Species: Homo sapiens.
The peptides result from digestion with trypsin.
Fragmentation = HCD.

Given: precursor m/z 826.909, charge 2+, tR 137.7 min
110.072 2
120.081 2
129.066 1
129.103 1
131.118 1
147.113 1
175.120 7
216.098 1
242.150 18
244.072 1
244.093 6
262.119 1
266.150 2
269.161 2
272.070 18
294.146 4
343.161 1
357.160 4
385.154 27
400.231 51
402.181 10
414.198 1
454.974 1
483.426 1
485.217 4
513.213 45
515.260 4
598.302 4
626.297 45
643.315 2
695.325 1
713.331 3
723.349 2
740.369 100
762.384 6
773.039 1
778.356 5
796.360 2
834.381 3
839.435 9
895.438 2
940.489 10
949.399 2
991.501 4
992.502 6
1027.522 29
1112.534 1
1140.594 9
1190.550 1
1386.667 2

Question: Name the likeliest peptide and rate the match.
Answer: [Gln->pyro-Glu]-QC[Carbamidomethyl]LQLSTVPGADPQR, probability 99%

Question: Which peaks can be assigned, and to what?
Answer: 175.120 = y1; 400.231 = y3; 515.260 = y4; 643.315 = y6; 740.369 = y7; 839.435 = y8; 940.489 = y9; 1027.522 = y10; 1140.594 = y11; 272.070 = b2; 385.154 = b3; 513.213 = b4; 626.297 = b5; 713.331 = b6; 723.349 = y7-17; 762.384 = y14-18^2; 695.325 = b6-18; 796.360 = b7-18; 895.438 = b8-18; 992.502 = b9-18; 244.072 = a2; 357.160 = a3; 485.217 = a4; 598.302 = a5; 129.066 = internal-GA; 242.150 = internal-LQ; 244.093 = internal-GAD; 402.181 = internal-C[Carbamidomethyl]LQ

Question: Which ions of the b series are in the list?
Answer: b2, b3, b4, b5 and b6.